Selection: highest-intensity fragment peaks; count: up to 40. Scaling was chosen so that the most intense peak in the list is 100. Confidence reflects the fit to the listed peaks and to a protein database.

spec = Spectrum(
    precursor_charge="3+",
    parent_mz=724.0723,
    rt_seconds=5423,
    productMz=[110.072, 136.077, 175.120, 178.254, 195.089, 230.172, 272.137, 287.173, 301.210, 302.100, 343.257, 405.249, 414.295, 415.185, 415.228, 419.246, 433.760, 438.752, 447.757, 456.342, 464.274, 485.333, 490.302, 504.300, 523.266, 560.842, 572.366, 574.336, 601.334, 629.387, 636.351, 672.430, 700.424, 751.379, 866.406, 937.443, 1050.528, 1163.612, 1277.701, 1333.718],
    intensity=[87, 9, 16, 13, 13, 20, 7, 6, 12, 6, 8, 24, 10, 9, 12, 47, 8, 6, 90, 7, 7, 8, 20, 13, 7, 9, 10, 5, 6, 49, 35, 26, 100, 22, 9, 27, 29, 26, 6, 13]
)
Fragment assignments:
175.120 y1
523.266 y4
636.351 y5
751.379 y6
866.406 y7
937.443 y8
1050.528 y9
1163.612 y10
1333.718 y12
301.210 b1
414.295 b2
485.333 b3
572.366 b4
629.387 b5
700.424 b6
419.246 b7++
447.757 b8++
504.300 b9++
560.842 b10++
272.137 y2-NH3
438.752 b8-H2O++
672.430 a6
195.089 int(HG)
302.100 int(ADD)
415.185 int(IADD)
110.072 imm. H
136.077 imm. Y
230.172 whole tag
Match: [TMT6plex]-AIASGAHGILIADDIAYNR (0.99)
Molecular formula: C93[13C]4H157N26[15N]O29 | Calculated monoisotopic mass: 2169.1745 Da | Precursor error: +9.5 ppm | Cleavages seen: 16 of 18 | Source protein: Uroporphyrinogen-III decarboxylase-like protein (Dhaf_1138, B8FZX4) | Location: 140-158 | Protein's organism: Desulfitobacterium hafniense

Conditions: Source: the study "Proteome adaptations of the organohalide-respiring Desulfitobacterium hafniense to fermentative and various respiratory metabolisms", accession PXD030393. Organism: Desulfitobacterium hafniense DCB-2. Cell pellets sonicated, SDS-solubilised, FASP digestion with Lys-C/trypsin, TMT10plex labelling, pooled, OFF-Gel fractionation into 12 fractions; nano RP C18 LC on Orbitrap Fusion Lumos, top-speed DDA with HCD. Experimental condition: strain: DCB-2; material: cells; extract: OFF-Gel peptide fraction; fraction: 05. Digestion protease: trypsin. Fragmentation was carried out by HCD, with Orbitrap Fusion Lumos as the instrument.